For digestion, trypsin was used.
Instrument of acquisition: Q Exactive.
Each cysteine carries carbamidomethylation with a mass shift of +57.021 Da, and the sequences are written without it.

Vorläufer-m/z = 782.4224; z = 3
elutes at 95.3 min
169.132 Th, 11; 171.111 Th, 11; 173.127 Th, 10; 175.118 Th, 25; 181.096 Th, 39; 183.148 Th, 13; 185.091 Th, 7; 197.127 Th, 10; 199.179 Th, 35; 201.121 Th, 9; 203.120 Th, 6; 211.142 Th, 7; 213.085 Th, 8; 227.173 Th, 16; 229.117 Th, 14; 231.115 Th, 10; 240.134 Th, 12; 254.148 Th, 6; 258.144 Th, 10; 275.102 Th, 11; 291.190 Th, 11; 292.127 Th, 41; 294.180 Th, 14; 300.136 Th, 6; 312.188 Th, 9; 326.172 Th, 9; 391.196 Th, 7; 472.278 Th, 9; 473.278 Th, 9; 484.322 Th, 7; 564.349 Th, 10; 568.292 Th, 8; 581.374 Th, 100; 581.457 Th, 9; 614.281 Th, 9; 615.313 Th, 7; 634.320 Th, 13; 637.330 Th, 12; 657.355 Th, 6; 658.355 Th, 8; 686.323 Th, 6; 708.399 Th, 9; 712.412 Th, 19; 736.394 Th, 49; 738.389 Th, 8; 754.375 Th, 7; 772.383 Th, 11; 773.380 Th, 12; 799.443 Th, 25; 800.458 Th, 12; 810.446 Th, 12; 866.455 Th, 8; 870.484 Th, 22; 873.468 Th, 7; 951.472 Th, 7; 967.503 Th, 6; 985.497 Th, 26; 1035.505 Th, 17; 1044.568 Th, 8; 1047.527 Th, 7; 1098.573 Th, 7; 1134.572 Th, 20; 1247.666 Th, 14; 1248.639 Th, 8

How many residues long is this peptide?
Residue count: 22.

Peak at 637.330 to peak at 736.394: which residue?
Gap 99.064: valine (V), residue mass 99.068.

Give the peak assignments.
ion	m/z
y1	175.12
y4	484.32
y5	581.37
y5^2+	291.19
y6	712.41
y7	799.44
y8	870.48
y9	985.50
b2	171.11
b6	637.33
b7	736.39
b10	1035.51
b11	1134.57
b12	1247.67
b14^2+	738.39
y5-NH3	564.35
y9-H2O	967.50
b3-H2O	254.15
a7	708.40
internal-VP-CO	169.13
internal-PS	185.09
internal-VP	197.13
internal-II-CO	199.18
internal-N[+0.9840]L-CO	201.12
internal-II	227.17
internal-N[+0.9840]L	229.12
internal-PPV	294.18

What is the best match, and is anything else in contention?
GITN[+0.9840]LHVPSDVIIDASMPPVIR
Posterior probability: 95%

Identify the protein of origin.
Isocitrate dehydrogenase [NADP] (idh, A0A0K2G8E9), residues 338 to 359.

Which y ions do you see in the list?
y1, y4, y5, y6, y7, y8 and y9.